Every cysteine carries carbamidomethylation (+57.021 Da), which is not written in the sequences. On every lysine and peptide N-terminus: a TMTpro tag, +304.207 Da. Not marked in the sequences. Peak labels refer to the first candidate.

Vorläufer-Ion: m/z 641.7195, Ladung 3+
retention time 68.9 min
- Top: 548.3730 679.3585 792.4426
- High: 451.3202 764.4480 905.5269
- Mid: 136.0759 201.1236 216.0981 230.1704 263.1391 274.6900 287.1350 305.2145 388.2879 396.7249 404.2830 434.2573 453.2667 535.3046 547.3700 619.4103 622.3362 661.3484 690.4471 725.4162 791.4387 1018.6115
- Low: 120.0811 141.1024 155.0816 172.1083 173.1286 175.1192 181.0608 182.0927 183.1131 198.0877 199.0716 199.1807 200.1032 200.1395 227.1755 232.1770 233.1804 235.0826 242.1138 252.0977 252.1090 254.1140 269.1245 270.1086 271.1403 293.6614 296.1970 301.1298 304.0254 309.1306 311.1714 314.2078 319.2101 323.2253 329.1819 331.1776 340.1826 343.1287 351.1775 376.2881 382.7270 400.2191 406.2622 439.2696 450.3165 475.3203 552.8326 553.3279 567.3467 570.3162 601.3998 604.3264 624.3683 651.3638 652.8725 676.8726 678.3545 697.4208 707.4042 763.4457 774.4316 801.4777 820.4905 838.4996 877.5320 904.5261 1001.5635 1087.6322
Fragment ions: {"451.3202": "y1 +K", "548.3730": "y2 +P", "274.6900": "y2++", "619.4103": "y3 +A", "690.4471": "y4 +A", "434.2573": "b1 +E", "535.3046": "b2 +T", "622.3362": "b3 +S", "679.3585": "b4 +G", "792.4426": "b5 +I", "905.5269": "b6 +I", "1018.6115": "b7 +L", "601.3998": "y3-H2O", "801.4777": "y5-NH3", "604.3264": "b3-H2O", "661.3484": "b4-H2O", "774.4316": "b5-H2O", "1087.6322": "b8-H2O", "406.2622": "a1", "651.3638": "a4", "764.4480": "a5", "877.5320": "a6", "172.1083": "QA-CO internal", "173.1286": "LS-CO internal", "183.1131": "LS-H2O internal", "198.0877": "SQ-H2O internal", "199.1807": "II-CO internal", "200.1032": "QA internal", "201.1236": "LS internal", "216.0981": "SQ internal", "227.1755": "II internal", "269.1245": "SQA-H2O internal", "271.1403": "QAA internal", "287.1350": "SQA internal", "296.1970": "ILS-H2O internal", "311.1714": "LSQ-H2O internal", "314.2078": "ILS internal", "329.1819": "LSQ internal", "400.2191": "LSQA internal", "305.2145": "intact tag"}
Possible sequences:
1. ETSGIILSQAAPK (99%)
Mods: only the fixed ones
Formula: C73[13C]14H149N17[15N]4O26
Calculated mass: 1922.1334 Da
Matched intensity: 77%
Cleavages seen: 11 of 12
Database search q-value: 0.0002

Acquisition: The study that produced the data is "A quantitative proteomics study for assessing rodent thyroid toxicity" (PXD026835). In terms of species, the sample is from Rattus norvegicus. Male Wistar rats were fed the direct thyroid toxicant propylthiouracil or the indirect toxicant phenytoin at two doses for 2 or 4 weeks, or 4 weeks plus 2 weeks recovery, with vehicle-diet controls, to study thyroid toxicity by multi-omics. Liver and thyroid proteomes were measured in TMTpro 16-plex mixes, each combining treatment groups, controls and a pooled reference. The runs here are the two fractions of one liver TMT mix. Proteins were digested with trypsin. The peptide ions were fragmented by HCD; the mass spectrometer was Q Exactive HF.